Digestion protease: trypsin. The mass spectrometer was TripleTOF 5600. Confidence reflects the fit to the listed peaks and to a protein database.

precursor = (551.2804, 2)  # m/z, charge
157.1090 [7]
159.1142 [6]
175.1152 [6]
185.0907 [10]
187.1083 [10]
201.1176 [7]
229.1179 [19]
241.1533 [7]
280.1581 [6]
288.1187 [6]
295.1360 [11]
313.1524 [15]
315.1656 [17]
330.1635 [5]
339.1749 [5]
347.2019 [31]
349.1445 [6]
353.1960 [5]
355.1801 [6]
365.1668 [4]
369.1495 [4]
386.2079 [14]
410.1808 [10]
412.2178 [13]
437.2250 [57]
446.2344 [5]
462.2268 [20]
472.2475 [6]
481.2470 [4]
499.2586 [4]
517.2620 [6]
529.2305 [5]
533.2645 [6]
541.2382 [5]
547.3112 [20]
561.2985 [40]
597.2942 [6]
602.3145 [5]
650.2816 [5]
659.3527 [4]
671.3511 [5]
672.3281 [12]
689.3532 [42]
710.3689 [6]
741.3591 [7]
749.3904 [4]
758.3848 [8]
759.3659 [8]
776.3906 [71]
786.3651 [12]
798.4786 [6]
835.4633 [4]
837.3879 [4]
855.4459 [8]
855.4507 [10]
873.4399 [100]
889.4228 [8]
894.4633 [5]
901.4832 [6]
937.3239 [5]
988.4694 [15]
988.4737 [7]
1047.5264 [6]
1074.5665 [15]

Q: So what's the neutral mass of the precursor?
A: Neutral mass: 1100.546 Da; formula: (m/z − 1.00728) × 2.

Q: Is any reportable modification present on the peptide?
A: Modifications to report: none.

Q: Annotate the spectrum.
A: 347.2019 = y(3), 462.2268 = y(4), 561.2985 = y(5), 689.3532 = y(6), 776.3906 = y(7), 873.4399 = y(8), 437.2250 = y(8)^2, 988.4694 = y(9), 229.1179 = b(2), 157.1090 = y(1)-H2O, 671.3511 = y(6)-H2O, 672.3281 = y(6)-NH3, 758.3848 = y(7)-H2O, 759.3659 = y(7)-NH3, 185.0907 = int(PS), 288.1187 = int(DTA), 313.1524 = int(PSQ), 315.1656 = int(SQV), 412.2178 = int(PSQV)

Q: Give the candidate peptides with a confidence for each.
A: IDPSQVDTAR
Chance of being right: 0.99

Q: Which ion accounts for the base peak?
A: The peak at m/z 873.4399 is the ion y(8), which here means the last 8 residues (PSQVDTAR), charge 1+.

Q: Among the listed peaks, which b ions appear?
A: b2.

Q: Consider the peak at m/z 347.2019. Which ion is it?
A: The signal at m/z 347.2019 corresponds to y(3), namely the last 3 residues (TAR), charge 1+.